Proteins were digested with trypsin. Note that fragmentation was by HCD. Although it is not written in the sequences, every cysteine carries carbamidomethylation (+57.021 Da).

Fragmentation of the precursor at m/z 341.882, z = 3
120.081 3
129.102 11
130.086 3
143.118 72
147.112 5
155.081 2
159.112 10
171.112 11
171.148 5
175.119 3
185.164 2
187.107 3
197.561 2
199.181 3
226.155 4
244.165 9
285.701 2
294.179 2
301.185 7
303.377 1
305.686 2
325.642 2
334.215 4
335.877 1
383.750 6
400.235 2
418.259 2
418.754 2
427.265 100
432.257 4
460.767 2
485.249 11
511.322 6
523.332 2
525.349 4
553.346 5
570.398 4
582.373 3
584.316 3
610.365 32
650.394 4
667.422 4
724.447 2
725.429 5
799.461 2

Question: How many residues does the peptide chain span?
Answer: A total of 10 residues.

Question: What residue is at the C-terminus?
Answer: K = lysine.

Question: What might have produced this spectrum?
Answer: GLSVRPLGPK
Posterior probability: 99%

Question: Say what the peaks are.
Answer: y8^2 at 427.27, a2 at 143.12, b6 at 610.37, y1-H2O at 129.10, b2 at 171.11, SV-CO internal at 159.11, y2 at 244.17, y3 at 301.19, y5 at 511.32, y7^2 at 383.75, y1 at 147.11, y6 at 667.42, y2-H2O at 226.16, y6^2 at 334.22, y6-NH3 at 650.39, SV internal at 187.11, a6 at 582.37, y1-NH3 at 130.09, y8-H2O^2 at 418.26, GP internal at 155.08, y8-NH3^2 at 418.75, b6^2 at 305.69, parent-H2O^3 at 335.88

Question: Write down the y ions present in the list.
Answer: y1, y2, y3, y5, y6, y7 and y8.

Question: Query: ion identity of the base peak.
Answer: That peak, m/z 427.265, is y8^2: the last 8 residues (SVRPLGPK), charge 2+.

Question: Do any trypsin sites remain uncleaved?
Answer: No missed sites.